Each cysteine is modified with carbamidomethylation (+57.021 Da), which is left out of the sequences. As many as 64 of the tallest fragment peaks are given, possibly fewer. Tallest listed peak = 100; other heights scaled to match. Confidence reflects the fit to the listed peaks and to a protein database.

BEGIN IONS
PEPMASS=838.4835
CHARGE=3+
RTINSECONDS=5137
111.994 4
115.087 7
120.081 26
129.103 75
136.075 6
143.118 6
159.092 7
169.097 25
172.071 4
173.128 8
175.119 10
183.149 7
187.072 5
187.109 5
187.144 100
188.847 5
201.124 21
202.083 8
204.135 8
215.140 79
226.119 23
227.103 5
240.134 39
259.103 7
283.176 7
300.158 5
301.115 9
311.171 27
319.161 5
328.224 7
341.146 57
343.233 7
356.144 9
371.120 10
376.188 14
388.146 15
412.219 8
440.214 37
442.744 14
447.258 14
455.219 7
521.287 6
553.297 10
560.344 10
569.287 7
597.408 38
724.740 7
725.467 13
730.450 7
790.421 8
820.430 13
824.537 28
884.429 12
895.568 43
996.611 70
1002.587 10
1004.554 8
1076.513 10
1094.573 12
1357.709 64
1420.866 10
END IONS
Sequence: QGNIIDGWPIPAAAITAVQPLVIR (confidence 0.90)
PTMs: none; Theoretical neutral mass: 2512.4166 Da; Bonds covered: 8 of 23; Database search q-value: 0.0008; Observed mass: 2512.429 Da; Stretches of unproven order: Q1-W8, P9-I10, P11-I15, P20-I23
Peak annotations:
| m/z | ion |
|---|---|
| 175.119 | y1 |
| 597.408 | y5 |
| 725.467 | y6 |
| 824.537 | y7 |
| 895.568 | y8 |
| 996.611 | y9 |
| 884.429 | b8 |
| 1094.573 | b10 |
| 240.134 | internal PAA |
| 311.171 | internal PAAA |
| 159.092 | Imm-W |
Apparently also in the isolation window: TLISNGEIPQDVIFDIKIPEEVLTEIKDGK, 4+, precursor 839.21. Ions: y2 204.135, b2 215.140, y3 319.161, b3 328.224, y4 447.258, y5 560.344, y9 1002.587

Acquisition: Sample details: material: cell pellet. Proteins were subjected to digestion with trypsin. Spectra from Q Exactive.